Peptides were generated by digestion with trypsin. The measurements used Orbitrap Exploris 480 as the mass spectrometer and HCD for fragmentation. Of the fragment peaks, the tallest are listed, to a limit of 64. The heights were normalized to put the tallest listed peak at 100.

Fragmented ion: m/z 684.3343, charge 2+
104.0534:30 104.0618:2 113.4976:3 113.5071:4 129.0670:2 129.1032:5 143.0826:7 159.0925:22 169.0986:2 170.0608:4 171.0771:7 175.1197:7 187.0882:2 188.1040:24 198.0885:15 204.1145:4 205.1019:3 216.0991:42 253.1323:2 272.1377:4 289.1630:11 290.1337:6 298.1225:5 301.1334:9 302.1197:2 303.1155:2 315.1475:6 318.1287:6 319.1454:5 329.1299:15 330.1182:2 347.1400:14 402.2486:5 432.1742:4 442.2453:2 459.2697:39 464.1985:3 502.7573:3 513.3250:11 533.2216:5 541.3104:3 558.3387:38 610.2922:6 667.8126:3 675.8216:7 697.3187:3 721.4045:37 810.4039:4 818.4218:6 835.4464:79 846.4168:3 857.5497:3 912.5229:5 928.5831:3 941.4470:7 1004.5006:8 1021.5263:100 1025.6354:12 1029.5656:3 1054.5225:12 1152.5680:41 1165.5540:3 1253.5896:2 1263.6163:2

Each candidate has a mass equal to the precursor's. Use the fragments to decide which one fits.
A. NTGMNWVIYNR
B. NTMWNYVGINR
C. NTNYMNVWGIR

Candidate B.

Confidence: near certain
Marked peaks: 104.0534 [M immonium] | 159.0925 [W immonium] | 175.1197 [y1] | 188.1040 [a2] | 198.0885 [b2-H2O] | 216.0991 [b2] | 272.1377 [y2-NH3] | 289.1630 [y2] | 290.1337 [MW-CO internal] | 301.1334 [WN internal] | 318.1287 [MW internal] | 319.1454 [a3] | 329.1299 [b3-H2O] | 347.1400 [b3] | 402.2486 [y3] | 432.1742 [MWN internal] | 442.2453 [y4-NH3] | 459.2697 [y4] | 464.1985 [WNY internal] | 502.7573 [y8-NH3²⁺] | 533.2216 [b4] | 541.3104 [y5-NH3] | 558.3387 [y5] | 675.8216 [prec-NH3²⁺] | 721.4045 [y6] | 818.4218 [y7-NH3] | 835.4464 [y7] | 1004.5006 [y8-NH3] | 1021.5263 [y8] | 1152.5680 [y9]
Likely interfering peptide: WQIMINGESYK (2+, m/z 684.84): 315.1475 [b2] | 697.3187 [y6] | 810.4039 [y7] | 941.4470 [y8] | 1054.5225 [y9]